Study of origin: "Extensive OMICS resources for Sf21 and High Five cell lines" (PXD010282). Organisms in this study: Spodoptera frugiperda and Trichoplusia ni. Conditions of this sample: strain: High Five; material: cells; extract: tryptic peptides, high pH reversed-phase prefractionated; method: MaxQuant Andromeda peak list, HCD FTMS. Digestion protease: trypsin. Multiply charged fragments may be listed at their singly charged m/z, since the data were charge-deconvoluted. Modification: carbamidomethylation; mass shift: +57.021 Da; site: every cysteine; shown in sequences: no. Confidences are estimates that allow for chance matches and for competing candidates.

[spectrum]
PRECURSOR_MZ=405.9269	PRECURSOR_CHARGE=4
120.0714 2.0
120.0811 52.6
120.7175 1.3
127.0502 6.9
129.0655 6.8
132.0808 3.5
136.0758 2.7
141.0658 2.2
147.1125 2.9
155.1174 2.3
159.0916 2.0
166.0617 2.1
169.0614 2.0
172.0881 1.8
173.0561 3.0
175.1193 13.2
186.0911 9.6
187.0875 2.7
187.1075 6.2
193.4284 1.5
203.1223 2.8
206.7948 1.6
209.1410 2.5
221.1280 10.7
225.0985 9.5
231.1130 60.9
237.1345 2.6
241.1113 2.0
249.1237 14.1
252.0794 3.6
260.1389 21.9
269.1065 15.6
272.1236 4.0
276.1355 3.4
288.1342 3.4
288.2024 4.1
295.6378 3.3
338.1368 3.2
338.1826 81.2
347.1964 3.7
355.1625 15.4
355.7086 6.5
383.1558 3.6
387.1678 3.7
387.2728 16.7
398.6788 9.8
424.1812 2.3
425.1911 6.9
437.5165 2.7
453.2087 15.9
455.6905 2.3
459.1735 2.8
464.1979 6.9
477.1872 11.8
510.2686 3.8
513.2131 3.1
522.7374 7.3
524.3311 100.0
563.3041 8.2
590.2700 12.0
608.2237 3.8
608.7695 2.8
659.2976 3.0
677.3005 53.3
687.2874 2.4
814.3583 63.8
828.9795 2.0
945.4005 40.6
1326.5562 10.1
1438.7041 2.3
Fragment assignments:
175.1193: y1 +R
338.1826: y2 +Y
453.2087: y3 +D
590.2700: y4 +H
295.6378: y4 2+
677.3005: y5 +S
814.3583: y6 +H
272.1236: y6 3+
945.4005: y7 +M
522.7374: y8 2+ +V
387.1678: y9 3+ +D
398.6788: y6-H2O 2+
464.1979: y7-H2O 2+
1326.5562: y11-H2O
249.1237: a2
173.0561: int GD
225.0985: int HS
241.1113: int MH-CO
269.1065: int MH
276.1355: int FQ
477.1872: int HSHD
120.0811: imm(F)
136.0758: imm(Y)
Best match: EFQGDVMHSHDYR
Estimated probability: 0.99
Calculated monoisotopic mass: 1619.6787 Da
Mass error: -0.1 ppm
Share of listed intensity explained: 54%
Organism: Trichoplusia ni